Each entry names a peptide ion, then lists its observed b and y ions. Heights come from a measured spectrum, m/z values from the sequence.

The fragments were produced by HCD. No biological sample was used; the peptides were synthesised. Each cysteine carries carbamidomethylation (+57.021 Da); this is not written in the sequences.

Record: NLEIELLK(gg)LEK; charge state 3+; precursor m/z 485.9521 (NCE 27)
147.113	25	y1
228.134	38	b2
276.155	24	y2
316.192	10	y4 2+
357.177	23	b3
372.734	18	y5 2+
389.239	50	y3
429.276	20	y6 2+
470.261	11	b4
493.798	10	y7 2+
550.340	32	y8 2+
599.304	22	b5
614.861	21	y9 2+
631.377	100	y4
655.372	1	b10 2+
671.403	16	y10 2+
712.388	13	b6
744.461	56	y5
825.472	3	b7
857.545	36	y6
986.588	34	y7
1067.609	2	b8
1099.672	5	y8

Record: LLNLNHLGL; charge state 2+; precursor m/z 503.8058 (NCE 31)
132.102	77	y1
189.123	12	y2
227.175	36	b2
341.218	11	b3
439.266	34	y4
447.264	6	y8 2+
553.309	20	y5
666.393	15	y6
780.436	100	y7
893.520	19	y8

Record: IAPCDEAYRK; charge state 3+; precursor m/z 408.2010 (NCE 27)
185.128	14	b2
269.161	2	y4 2+
303.214	1	y2
466.277	4	y3
471.211	14	y7 2+
519.737	100	y8 2+
537.314	5	y4
555.256	16	y9 2+
666.357	5	y5
781.384	10	y6
941.415	11	y7

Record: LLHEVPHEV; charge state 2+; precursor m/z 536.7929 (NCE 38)
118.086	9	y1
227.175	6	b2
247.129	4	y2
345.203	4	b6 2+
364.234	37	b3
384.188	49	y3
413.732	8	b7 2+
423.709	50	y7 2+
478.253	4	b8 2+
480.251	8	y8 2+
481.241	100	y4
493.277	28	b4
580.309	15	y5
592.345	28	b5
689.398	14	b6
709.352	11	y6
846.410	13	y7

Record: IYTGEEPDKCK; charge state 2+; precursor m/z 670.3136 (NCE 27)
147.113	5	y1
277.155	55	b2
307.143	15	y2
378.202	15	b3
435.238	20	y3
481.716	10	y8 2+
532.240	100	y9 2+
613.772	70	y10 2+
647.318	45	y5
693.309	5	b6
776.361	15	y6
905.403	10	y7
962.425	40	y8
1063.472	95	y9
1226.536	10	y10

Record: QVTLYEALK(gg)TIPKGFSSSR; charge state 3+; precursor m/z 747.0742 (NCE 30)
175.119	13	y1
228.134	27	b2
329.182	12	b3
433.230	21	y8 2+
436.215	4	y4
442.266	6	b4
540.296	4	y10 2+
640.305	17	y6
661.365	24	y11 2+
717.907	24	y12 2+
753.425	52	y13 2+
768.400	7	y7
805.409	3	b7
817.947	58	y14 2+
865.453	100	y8
899.478	90	y15 2+
902.504	5	b15 2+
956.020	27	y16 2+
978.537	13	y9
1006.544	75	y17 2+
1056.078	5	y18 2+
1079.584	23	y10
1321.722	5	y11
1505.844	4	y13

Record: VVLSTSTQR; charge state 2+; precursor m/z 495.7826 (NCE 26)
175.119	2	y1
199.144	42	b2
312.228	6	b3
396.714	6	y7 2+
399.260	2	b4
404.225	4	y3
446.248	1	y8 2+
491.257	9	y4
592.305	14	y5
679.337	45	y6
792.421	100	y7
891.489	6	y8

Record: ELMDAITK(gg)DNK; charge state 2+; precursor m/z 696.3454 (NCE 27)
147.113	7	y1
243.134	43	b2
261.156	16	y2
374.174	4	b3
376.183	14	y3
452.248	1	y7 2+
489.201	8	b4
509.762	4	y8 2+
560.238	16	b5
566.271	2	b9 2+
575.282	21	y9 2+
618.321	24	y4
631.824	4	y10 2+
673.323	6	b6
719.368	100	y5
774.370	3	b7
832.452	51	y6
903.489	37	y7
1016.508	2	b8
1018.516	61	y8
1131.535	4	b9
1149.557	45	y9